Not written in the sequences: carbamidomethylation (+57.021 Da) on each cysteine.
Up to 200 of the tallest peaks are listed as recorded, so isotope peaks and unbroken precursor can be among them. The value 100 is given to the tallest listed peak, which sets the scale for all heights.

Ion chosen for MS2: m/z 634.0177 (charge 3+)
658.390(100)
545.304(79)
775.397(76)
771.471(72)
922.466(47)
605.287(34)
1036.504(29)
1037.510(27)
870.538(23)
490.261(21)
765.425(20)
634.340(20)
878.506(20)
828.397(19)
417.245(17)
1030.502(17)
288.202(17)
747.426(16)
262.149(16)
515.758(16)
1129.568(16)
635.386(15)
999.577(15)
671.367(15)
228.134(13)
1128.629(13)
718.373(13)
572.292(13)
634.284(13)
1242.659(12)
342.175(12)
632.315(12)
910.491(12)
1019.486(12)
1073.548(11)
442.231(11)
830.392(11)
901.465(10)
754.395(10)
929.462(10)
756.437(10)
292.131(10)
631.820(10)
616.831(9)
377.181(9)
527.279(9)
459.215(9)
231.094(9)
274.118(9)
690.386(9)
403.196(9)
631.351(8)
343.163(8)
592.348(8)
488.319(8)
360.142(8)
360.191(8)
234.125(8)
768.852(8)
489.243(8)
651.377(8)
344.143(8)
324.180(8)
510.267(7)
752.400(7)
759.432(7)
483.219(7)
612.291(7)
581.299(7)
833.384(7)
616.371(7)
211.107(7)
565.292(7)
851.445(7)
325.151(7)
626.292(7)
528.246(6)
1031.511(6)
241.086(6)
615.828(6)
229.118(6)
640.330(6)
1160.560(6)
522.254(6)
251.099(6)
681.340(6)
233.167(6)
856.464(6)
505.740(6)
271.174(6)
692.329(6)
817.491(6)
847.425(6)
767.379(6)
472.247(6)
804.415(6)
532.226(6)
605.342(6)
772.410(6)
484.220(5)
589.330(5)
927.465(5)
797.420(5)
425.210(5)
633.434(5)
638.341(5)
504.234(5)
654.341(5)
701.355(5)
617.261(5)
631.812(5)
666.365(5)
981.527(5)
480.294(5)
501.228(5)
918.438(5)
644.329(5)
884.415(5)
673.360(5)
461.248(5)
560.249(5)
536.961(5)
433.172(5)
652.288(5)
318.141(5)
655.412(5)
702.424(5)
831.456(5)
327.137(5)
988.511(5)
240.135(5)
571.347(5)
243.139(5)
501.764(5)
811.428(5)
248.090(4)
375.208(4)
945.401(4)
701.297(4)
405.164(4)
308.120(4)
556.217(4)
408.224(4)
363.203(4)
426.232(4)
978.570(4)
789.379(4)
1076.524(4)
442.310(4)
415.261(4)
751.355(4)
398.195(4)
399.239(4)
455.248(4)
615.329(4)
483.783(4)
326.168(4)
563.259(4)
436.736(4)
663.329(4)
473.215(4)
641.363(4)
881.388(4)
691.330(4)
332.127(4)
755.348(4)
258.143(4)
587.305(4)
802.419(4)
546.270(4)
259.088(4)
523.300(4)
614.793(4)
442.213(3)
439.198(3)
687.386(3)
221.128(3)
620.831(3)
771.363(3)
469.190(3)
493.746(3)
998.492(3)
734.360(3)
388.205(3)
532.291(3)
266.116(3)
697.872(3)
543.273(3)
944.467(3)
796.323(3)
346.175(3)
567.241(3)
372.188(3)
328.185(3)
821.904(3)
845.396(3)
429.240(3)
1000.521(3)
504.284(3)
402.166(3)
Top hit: SIKDNITEEVLLQEIR (0.99)
PTMs: none
Formula: C82H142N22O29
Calculated mass: 1899.0313 Da
Intensity explained: 29%
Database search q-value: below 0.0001
Neutral mass: 1899.031 Da
Stretches of unproven order: S1-I6, I15-R16
Assigned peaks:
- 288.202: y2 +IR
- 417.245: y3 +E
- 545.304: y4 +Q
- 658.390: y5 +L
- 771.471: y6 +L
- 870.538: y7 +V
- 999.577: y8 +E
- 1128.629: y9 +E
- 615.329: y10++ +T
- 671.367: b6
- 772.410: b7 +T
- 901.465: b8 +E
- 1030.502: b9 +E
- 515.758: b9++
- 1129.568: b10 +V
- 565.292: b10++
- 1242.659: b11 +L
- 271.174: y2-NH3
- 399.239: y3-H2O
- 641.363: y5-NH3
- 426.232: b4-H2O
- 654.341: b6-NH3
- 754.395: b7-H2O
- 442.231: b8-H2O++
- 343.163: internal DNI
- 360.142: internal TEE
- 1031.511: b9 iso1

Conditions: Sample from Arabidopsis thaliana. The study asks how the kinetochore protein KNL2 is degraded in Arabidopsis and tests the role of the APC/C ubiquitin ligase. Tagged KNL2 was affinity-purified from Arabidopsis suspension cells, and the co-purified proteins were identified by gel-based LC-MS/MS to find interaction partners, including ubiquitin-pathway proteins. Recorded for this sample: extract: IgG bead affinity purification, in-gel tryptic digest. Digestion was done with trypsin. Run on maXis.